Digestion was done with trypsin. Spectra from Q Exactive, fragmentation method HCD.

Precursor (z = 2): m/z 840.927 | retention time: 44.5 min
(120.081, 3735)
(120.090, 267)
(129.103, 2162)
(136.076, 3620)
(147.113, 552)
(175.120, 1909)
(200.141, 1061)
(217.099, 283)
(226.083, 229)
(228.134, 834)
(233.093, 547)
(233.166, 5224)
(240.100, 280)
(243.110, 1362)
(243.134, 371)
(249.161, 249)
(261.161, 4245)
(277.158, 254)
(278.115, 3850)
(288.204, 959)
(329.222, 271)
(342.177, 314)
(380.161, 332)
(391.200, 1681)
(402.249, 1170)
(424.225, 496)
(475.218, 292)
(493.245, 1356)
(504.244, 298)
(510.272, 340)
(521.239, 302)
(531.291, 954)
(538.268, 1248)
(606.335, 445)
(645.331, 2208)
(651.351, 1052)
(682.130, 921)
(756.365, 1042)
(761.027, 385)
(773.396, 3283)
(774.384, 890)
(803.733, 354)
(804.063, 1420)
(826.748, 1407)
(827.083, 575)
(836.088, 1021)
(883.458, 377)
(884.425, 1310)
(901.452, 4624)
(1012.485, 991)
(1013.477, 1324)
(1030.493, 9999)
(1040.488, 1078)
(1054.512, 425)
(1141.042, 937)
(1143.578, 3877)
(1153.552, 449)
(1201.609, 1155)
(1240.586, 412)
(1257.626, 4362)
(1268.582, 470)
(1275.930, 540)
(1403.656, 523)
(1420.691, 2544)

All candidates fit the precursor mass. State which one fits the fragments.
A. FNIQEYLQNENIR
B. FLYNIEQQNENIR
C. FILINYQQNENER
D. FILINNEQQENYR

The answer is FLYNIEQQNENIR, option B. Looking at matched b and y ions, we get 6 for A, 15 for B, 3 for C and 3 for D.

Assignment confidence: confident, 99%
What each peak is: 175.12 (y1 +R), 288.20 (y2 +I), 402.25 (y3 +N), 531.29 (y4 +E), 645.33 (y5 +N), 773.40 (y6 +Q), 901.45 (y7 +Q), 1030.49 (y8 +E), 1143.58 (y9 +I), 1257.63 (y10 +N), 1420.69 (y11 +Y), 261.16 (b2 +FL), 424.23 (b3 +Y), 538.27 (b4 +N), 651.35 (b5 +I), 756.37 (y6-NH3), 884.43 (y7-NH3), 1012.49 (y8-H2O), 1013.48 (y8-NH3), 1240.59 (y10-NH3), 1403.66 (y11-NH3), 521.24 (b4-NH3), 233.17 (a2), 510.27 (a4), 200.14 (internal-NI-CO), 228.13 (internal-NI), 243.11 (internal-QN), 243.13 (internal-IE), 249.16 (internal-LY-CO), 277.16 (internal-LY), 278.12 (internal-YN), 391.20 (internal-LYN), 120.08 (imm(F)), 136.08 (imm(Y))